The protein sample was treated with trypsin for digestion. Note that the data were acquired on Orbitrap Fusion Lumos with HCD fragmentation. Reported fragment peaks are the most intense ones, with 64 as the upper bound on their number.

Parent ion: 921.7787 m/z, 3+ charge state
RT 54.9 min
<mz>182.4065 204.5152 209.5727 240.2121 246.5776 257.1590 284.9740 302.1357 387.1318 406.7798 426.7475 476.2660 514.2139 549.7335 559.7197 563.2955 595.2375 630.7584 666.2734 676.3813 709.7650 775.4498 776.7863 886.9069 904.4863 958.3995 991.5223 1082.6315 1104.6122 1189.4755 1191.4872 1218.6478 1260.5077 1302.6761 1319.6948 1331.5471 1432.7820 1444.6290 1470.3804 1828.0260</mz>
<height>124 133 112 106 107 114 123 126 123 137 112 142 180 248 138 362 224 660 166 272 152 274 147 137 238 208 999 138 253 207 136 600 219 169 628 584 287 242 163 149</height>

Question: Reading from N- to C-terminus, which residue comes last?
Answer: Arginine, i.e. R.

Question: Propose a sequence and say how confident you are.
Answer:
#1 RTPEC[Carbamidomethyl]DQAC[Carbamidomethyl]AAALTNLSEVLSMLGR | confident

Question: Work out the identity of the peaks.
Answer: 387.1318 internal PEC[Carbamidomethyl], 476.2660 y4+, 559.7197 b9++, 563.2955 y5+, 595.2375 b10++, 630.7584 b11++, 666.2734 b12++, 676.3813 y6+, 775.4498 y7+, 886.9069 b16++, 904.4863 y8+, 958.3995 b8+, 991.5223 y9+, 1104.6122 y10+, 1189.4755 b10+, 1218.6478 y11+, 1260.5077 b11+, 1302.6761 y12-NH3+, 1319.6948 y12+, 1331.5471 b12+, 1432.7820 y13+, 1444.6290 b13+